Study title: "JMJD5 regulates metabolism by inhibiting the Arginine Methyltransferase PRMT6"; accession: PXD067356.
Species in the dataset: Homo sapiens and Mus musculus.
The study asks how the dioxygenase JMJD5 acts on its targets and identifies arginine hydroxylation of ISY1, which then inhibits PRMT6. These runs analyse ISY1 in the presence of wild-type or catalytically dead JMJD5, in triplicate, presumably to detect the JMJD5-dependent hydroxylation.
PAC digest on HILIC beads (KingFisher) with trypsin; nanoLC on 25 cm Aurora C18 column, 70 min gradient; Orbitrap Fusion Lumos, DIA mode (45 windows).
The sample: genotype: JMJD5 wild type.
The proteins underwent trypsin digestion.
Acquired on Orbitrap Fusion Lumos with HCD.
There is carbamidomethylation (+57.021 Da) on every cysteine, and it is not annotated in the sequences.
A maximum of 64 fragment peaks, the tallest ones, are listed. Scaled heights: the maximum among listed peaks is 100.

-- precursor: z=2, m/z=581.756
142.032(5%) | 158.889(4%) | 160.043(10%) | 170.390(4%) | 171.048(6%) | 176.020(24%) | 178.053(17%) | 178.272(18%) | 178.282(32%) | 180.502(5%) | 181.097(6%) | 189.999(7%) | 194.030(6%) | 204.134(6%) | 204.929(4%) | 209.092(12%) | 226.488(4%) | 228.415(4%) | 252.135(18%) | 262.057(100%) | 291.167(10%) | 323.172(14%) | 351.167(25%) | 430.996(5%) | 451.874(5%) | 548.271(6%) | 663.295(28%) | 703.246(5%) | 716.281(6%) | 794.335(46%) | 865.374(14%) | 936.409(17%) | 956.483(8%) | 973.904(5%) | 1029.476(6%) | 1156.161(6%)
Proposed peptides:
* EPAAMDQESGK (very high)
Calculated mass: 1161.4972 Da | Matched intensity: 33% | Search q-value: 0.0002 | Protein match: E3 ubiquitin-protein ligase Praja-2 (PJA2, O43164) | Location: 8-18 | Order not shown by the fragments: E1-P2, Q7-E8, G10-K11
Identified fragments:
794.335  y7
663.295  y6
351.167  b4-H2O
936.409  y9
865.374  y8
209.092  b2-H2O
291.167  y3
204.134  y2
548.271  y5